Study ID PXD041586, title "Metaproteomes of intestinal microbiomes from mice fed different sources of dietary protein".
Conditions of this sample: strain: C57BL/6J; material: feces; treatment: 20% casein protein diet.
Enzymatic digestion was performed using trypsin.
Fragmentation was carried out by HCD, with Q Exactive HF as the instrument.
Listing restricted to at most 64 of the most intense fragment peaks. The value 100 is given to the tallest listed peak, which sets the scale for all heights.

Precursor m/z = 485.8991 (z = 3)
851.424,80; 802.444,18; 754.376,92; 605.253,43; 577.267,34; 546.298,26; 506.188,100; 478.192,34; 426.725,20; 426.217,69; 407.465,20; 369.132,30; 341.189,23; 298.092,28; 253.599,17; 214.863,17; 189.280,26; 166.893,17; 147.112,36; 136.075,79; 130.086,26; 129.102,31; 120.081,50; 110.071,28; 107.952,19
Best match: C[Carbamidomethyl]HAHVPPESFFK (99%)
Modified residues: carbamidomethylation on C1
Monoisotopic mass: 1454.6765 Da
Precursor error: -0.7 ppm
Explained intensity: 72%
Cleavages seen: 6 of 11
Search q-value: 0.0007
Protein: Mucin-2 (Fcgbp, E9Q9C6)
Position in protein: 1472-1483
Cleavage: one end was not made by the enzyme
Residues whose order the peaks leave open: C1-H2, P7-F11
What each peak is: 147.112 y1, 754.376 y6, 851.424 y7, 426.217 y7^2+, 298.092 b2, 369.132 b3, 506.188 b4, 253.599 b4^2+, 605.253 b5, 129.102 y1-H2O, 130.086 y1-NH3, 478.192 a4, 577.267 a5, 110.071 immonium H, 120.081 immonium F